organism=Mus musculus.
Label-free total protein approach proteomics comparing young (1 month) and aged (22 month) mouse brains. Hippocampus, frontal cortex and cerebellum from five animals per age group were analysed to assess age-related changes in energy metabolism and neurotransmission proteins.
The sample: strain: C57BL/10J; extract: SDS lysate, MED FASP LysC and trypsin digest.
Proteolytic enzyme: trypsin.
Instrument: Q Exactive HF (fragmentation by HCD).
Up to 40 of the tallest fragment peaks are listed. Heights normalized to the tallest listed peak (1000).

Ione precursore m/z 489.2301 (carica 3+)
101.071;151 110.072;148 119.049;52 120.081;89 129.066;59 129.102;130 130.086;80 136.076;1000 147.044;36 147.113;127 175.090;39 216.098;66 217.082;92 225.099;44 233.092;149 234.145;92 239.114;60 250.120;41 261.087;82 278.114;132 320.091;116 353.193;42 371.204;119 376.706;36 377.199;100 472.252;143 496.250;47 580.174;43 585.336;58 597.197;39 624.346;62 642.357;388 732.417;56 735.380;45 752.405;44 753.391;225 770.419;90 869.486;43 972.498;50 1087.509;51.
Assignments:
147.113: y1 +K
234.145: y2 +S
371.204: y3 +H
472.252: y4 +T
585.336: y5 +L
642.357: y6 +G
770.419: y7 +Q
869.486: y8 +V
972.498: y9 +C
278.114: b2 +YN
597.197: b5 +TDC
129.102: y1-H2O
130.086: y1-NH3
353.193: y3-H2O
624.346: y6-H2O
752.405: y7-H2O
753.391: y7-NH3
376.706: y7-H2O 2+
377.199: y7-NH3 2+
261.087: b2-NH3
580.174: b5-NH3
250.120: a2
216.098: int NT
217.082: int TD
225.099: int HS
239.114: int TH
320.091: int TDC
101.071: immonium Q
110.072: immonium H
136.076: immonium Y
Proposed peptide: YNTDCVQGLTHSK
Estimated probability: 99%
Modified residues: none | Chemical formula: C61H96N18O22S | Theoretical neutral mass: 1464.6667 Da | Matched intensity: 86% | Backbone bonds with an ion: 10 of 12 | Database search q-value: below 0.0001 | Order not shown by the fragments: Y1-N2, T3-D4